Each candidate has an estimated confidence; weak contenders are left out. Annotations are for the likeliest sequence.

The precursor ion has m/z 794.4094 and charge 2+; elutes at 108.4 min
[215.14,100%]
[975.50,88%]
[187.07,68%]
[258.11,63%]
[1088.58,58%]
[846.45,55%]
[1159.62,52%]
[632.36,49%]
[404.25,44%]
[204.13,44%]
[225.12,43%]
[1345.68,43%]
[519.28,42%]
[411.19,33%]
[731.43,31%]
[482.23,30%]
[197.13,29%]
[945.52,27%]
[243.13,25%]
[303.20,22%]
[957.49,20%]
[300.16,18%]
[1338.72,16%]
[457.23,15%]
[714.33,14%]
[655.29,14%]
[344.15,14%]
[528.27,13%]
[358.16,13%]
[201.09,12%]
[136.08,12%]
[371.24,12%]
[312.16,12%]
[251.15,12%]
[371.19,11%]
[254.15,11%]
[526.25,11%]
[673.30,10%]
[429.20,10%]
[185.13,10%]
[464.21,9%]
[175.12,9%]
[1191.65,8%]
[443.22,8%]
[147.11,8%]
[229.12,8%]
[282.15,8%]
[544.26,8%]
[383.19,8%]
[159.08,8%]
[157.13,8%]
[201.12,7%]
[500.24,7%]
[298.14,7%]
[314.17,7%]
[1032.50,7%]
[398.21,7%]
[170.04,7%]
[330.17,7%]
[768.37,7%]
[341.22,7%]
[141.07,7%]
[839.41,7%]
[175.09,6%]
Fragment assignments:
147.11  y(1) +K
204.13  y(2) +G
303.20  y(3) +V
404.25  y(4) +T
519.28  y(5) +D
632.36  y(6) +L
731.43  y(7) +V
846.45  y(8) +D
975.50  y(9) +E
1088.58  y(10) +L
1159.62  y(11) +A
1345.68  y(13) +GE
243.13  b(2) +EL
300.16  b(3) +G
429.20  b(4) +E
500.24  b(5) +A
957.49  y(9)-H2O
225.12  b(2)-H2O
282.15  b(3)-H2O
411.19  b(4)-H2O
482.23  b(5)-H2O
215.14  a(2)
157.13  AL-CO internal
159.08  GE-CO internal
185.13  AL internal
187.07  GE internal
201.09  EA internal
201.12  TV internal
229.12  LD internal
258.11  GEA internal
312.16  LDT-H2O internal
314.17  EAL internal
330.17  LDT internal
344.15  EDV internal
358.16  LED internal
371.19  LGEA internal
443.22  EALE internal
457.23  LEDV internal
Likeliest peptide: ELGEALEDVLDTVGK
Certainty: very high, 99%
Next best: nothing close
PTMs: none
Calculated monoisotopic mass: 1586.8039 Da
Precursor error: +0.2 ppm
Intensity explained: 80%
Bonds covered: 13 of 14
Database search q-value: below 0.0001
Protein match: Letm1 RBD domain-containing protein (g.16804, A0A1B6F424)
Location: 336-350
Measured neutral mass: 1586.804 Da

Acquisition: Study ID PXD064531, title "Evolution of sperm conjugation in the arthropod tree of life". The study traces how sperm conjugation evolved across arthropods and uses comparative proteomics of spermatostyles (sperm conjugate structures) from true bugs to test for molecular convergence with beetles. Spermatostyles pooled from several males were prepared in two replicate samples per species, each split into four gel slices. The sample: organism: Cuerna striata; material: spermatostyles (pooled from several males); extract: SDS-PAGE gel slice, in-gel tryptic digest; fraction: gel slice 2. Peptides were produced with trypsin as the protease. The instrument in this experiment was Orbitrap Fusion Lumos.